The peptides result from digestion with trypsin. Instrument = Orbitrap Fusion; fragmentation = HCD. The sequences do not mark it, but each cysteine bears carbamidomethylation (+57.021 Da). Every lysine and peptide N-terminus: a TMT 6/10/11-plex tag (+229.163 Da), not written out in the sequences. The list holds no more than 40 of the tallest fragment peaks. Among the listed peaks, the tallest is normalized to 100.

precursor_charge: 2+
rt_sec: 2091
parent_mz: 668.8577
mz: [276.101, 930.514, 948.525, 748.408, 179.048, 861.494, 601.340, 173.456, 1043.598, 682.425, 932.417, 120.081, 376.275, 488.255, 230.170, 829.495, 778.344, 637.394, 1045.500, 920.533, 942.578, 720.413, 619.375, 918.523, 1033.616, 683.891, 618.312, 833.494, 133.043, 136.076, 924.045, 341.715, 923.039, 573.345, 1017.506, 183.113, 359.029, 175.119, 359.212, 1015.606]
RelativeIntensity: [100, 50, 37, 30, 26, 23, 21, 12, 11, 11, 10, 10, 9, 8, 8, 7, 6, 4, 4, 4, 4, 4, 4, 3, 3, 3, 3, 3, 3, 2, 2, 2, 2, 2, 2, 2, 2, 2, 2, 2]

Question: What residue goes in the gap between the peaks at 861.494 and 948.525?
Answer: For a gap of 87.031, the match is serine (S), with residue mass 87.032.

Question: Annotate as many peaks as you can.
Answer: 179.048 -> y1+ +C, 276.101 -> y2+ +P, 359.212 -> b1+ +E, 488.255 -> b2+ +E, 601.340 -> b3+ +L, 748.408 -> b4+ +F, 861.494 -> b5+ +L, 948.525 -> b6+ +S, 930.514 -> b6-H2O+, 1043.598 -> b7-H2O+, 573.345 -> a3+, 720.413 -> a4+, 833.494 -> a5+, 920.533 -> a6+, 120.081 -> immonium F, 133.043 -> immonium C(cam), 230.170 -> whole tag

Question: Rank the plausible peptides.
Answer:
  EELFLSIPC	confident, 99%

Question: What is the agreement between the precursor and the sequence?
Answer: Error +4.6 ppm vs. calculated m/z 668.8546.

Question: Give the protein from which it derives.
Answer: L-lactate dehydrogenase C chain (LDHC, P07864), residues 285 to 293.

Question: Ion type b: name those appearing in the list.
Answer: b1, b2, b3, b4, b5 and b6.